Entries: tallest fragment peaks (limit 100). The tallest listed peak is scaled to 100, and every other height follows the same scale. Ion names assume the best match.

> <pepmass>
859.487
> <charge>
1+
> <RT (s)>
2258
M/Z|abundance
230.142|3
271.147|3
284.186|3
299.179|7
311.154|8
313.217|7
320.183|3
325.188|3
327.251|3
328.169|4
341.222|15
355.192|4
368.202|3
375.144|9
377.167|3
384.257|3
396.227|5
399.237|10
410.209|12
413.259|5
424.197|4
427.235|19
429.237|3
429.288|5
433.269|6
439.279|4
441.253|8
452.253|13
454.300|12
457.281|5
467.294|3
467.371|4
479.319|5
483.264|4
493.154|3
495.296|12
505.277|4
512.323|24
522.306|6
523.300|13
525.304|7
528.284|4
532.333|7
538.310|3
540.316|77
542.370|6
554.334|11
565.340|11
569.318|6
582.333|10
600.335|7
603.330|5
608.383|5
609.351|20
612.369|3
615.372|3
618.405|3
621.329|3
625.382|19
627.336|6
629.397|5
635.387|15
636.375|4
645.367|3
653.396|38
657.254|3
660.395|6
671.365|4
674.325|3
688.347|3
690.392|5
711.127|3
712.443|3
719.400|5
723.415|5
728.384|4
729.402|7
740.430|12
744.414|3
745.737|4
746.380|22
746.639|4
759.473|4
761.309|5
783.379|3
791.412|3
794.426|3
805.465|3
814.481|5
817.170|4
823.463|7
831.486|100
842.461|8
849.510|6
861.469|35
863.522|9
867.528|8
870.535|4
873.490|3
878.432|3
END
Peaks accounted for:
y3 +IST: 320.183
y4 +I: 433.269
y5 +V: 532.333
b3 +NVN: 328.169
b4 +V: 427.235
b5 +I: 540.316
b6 +I: 653.396
b7 +S: 740.430
b4-NH3: 410.209
b5-H2O: 522.306
b5-NH3: 523.300
b6-H2O: 635.387
b6-NH3: 636.375
b7-NH3: 723.415
a4: 399.237
a5: 512.323
a7: 712.443
p-NH3: 842.461
Top hit: NVNVIIST
Chance of being right: 90%
Other candidates: none found
Modified residues: none
Formula: C37H66N10O13
Calculated monoisotopic mass: 858.4811 Da
Matched intensity: 31%
Cleavages seen: 5 of 7

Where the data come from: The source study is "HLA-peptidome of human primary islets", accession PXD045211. The sample was prepared from Homo sapiens. Islets lysed by bead beating in IGEPAL buffer; HLA-I complexes immunoprecipitated with W6/32 beads, peptides acid-eluted, 5 kDa filtered, C18 cleaned; nanoElute Aurora C18 60 min gradient on timsTOF SCP, DDA-PASEF. Conditions of this sample: material: pancreatic islets; clinical group: non-diabetic donor; treatment: none (untreated); extract: HLA class I-bound peptides (W6/32 immunoprecipitation). Prep note: protease digestion skipped. Instrument: timsTOF SCP.